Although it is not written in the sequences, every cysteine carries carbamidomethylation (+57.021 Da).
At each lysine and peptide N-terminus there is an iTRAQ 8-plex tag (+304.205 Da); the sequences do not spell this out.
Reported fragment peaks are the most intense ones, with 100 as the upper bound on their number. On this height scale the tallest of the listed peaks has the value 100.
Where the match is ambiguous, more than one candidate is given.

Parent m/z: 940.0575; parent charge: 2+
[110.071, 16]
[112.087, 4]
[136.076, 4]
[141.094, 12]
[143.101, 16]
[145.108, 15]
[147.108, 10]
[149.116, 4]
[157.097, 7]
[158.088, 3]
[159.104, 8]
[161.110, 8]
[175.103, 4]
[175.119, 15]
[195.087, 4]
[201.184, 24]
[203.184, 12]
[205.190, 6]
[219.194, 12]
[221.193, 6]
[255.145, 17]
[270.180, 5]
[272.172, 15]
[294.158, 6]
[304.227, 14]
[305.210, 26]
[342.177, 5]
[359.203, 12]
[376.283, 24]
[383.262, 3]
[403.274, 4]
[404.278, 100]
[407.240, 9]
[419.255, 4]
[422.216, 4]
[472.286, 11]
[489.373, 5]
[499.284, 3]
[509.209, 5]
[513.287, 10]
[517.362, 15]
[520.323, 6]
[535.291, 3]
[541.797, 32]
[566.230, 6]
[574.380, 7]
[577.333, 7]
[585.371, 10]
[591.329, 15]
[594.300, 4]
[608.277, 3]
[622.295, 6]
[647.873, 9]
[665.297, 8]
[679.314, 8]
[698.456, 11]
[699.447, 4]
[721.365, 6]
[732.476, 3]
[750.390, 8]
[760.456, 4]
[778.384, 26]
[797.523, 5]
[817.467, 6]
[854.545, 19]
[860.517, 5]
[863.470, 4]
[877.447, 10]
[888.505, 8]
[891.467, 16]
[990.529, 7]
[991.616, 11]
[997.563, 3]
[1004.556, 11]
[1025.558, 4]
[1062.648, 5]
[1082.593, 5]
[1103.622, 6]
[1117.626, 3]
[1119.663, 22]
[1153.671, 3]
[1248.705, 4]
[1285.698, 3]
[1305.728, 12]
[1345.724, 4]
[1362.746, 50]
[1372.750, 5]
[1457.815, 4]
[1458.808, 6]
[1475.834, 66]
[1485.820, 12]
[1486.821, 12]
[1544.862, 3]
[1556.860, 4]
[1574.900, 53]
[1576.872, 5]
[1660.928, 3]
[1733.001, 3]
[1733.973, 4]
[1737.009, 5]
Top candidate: VLGGEGAHGVLILSPR (prob. 0.99)
Modifications: only the fixed ones
Calculated mass: 1878.0994 Da
Error: +0.6 ppm
Matched intensity: 59%
Backbone bonds with an ion: 15 of 15
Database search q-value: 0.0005
Measured neutral mass: 1878.100 Da
Residues the ladder does not order: none
Fragment matches:
- immonium H, 110.07
- immonium R-NH3, 112.09
- int(GV), 157.10
- y1, 175.12
- int(HG), 195.09
- y2-NH3, 255.15
- int(GVL), 270.18
- y2, 272.17
- int(HGV), 294.16
- intact tag, 305.21
- y3-NH3, 342.18
- y3, 359.20
- a1, 376.28
- int(GVLI), 383.26
- b1, 404.28
- int(HGVL), 407.24
- y4, 472.29
- a2, 489.37
- b8++, 513.29
- b2, 517.36
- b9++, 541.80
- b3, 574.38
- y5, 585.37
- b10++, 591.33
- b11++, 647.87
- y6, 698.46
- b5, 760.46
- y7, 797.52
- b6, 817.47
- y8, 854.55
- a7, 860.52
- b7, 888.51
- y9, 991.62
- b8, 1025.56
- y10, 1062.65
- b9, 1082.59
- y11, 1119.66
- y12, 1248.71
- y13, 1305.73
- y14-NH3, 1345.72
- y14, 1362.75
- y15-H2O, 1457.82
- y15-NH3, 1458.81
- y15, 1475.83

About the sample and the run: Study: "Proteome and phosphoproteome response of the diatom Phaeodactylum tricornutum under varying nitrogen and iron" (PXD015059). The sample analysed here came from Phaeodactylum tricornutum. Experimental condition: material: cells. Digestion protease: trypsin. MS instrument: LTQ Orbitrap Velos.